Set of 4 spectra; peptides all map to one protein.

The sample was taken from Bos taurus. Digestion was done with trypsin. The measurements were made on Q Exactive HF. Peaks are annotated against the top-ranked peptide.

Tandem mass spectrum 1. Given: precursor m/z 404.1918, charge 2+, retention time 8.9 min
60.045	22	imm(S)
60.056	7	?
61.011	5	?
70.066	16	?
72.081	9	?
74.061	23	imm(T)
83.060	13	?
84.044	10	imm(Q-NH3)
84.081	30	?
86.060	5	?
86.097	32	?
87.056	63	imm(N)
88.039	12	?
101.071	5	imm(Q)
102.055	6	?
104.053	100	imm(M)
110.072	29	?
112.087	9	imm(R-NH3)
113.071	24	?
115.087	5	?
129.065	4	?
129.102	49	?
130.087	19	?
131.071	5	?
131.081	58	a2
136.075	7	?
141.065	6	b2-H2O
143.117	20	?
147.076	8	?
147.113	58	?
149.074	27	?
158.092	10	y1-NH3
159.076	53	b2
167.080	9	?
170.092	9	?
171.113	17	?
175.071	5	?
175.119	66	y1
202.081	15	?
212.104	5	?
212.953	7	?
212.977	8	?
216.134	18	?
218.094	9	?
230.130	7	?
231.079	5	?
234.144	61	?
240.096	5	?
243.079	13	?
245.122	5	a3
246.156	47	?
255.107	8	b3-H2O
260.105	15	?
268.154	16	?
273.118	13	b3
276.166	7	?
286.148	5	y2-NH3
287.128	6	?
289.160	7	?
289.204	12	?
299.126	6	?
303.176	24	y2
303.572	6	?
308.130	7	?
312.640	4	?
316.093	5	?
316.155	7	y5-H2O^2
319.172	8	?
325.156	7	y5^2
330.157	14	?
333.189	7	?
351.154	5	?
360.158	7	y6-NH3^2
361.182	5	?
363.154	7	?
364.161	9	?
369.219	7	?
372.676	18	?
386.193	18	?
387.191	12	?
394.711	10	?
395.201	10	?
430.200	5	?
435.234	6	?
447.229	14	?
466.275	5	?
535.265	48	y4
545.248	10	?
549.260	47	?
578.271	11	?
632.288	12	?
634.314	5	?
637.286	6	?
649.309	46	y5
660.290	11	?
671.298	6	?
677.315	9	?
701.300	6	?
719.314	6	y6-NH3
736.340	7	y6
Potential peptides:
- ASNMTQR (confidence 0.95)

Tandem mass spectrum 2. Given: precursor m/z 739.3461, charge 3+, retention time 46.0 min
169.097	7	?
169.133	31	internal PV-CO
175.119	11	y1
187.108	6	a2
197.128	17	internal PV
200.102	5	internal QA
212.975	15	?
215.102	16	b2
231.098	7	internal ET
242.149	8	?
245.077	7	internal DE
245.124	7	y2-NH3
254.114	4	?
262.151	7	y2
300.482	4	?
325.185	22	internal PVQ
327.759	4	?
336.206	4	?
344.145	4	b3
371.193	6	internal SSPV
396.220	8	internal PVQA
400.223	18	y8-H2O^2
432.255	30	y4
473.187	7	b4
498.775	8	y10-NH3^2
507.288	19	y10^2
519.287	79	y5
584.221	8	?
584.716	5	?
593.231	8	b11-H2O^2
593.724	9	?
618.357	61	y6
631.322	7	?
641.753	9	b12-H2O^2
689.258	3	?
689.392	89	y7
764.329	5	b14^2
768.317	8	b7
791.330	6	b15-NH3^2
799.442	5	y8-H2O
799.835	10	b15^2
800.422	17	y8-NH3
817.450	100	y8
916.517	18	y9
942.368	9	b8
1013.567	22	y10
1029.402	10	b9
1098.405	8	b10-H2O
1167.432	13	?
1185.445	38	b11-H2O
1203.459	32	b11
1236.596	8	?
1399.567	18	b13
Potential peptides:
- VDEETGHC(pam)SSSPVQAVSGISR (confidence 0.99)

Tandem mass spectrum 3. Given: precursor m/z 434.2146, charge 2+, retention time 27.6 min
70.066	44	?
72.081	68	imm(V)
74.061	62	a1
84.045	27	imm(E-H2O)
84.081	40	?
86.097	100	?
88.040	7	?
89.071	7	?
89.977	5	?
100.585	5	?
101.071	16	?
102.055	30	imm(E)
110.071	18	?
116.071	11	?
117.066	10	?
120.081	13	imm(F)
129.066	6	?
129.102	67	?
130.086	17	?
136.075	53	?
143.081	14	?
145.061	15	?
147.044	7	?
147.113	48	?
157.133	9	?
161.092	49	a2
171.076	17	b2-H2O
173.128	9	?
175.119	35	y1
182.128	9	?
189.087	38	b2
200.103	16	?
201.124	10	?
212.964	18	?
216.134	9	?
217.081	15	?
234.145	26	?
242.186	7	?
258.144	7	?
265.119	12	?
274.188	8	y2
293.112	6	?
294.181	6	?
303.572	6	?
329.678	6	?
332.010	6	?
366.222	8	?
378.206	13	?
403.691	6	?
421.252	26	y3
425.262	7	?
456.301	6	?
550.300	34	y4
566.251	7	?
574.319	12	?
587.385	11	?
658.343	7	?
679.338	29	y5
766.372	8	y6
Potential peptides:
- TSEEFVR (confidence 0.99)

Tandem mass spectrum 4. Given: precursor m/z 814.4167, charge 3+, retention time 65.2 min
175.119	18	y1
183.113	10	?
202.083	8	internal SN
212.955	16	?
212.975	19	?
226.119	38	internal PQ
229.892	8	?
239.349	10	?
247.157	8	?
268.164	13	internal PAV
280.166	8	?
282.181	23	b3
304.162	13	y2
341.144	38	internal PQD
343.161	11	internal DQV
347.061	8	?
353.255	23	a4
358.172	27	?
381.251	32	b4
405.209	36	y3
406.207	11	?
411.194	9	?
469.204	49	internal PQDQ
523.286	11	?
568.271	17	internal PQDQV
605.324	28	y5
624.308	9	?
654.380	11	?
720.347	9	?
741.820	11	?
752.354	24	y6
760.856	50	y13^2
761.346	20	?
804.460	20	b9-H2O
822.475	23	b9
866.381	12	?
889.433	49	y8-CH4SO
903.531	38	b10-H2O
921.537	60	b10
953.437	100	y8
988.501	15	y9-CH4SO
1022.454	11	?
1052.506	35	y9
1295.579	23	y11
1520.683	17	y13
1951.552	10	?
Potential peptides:
- LPAVPTVGSVPQDQVSNM(ox)SITER (confidence 0.99)

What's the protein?
Lipopolysaccharide-responsive and beige-like anchor protein (LRBA, A0A3Q1MGD3).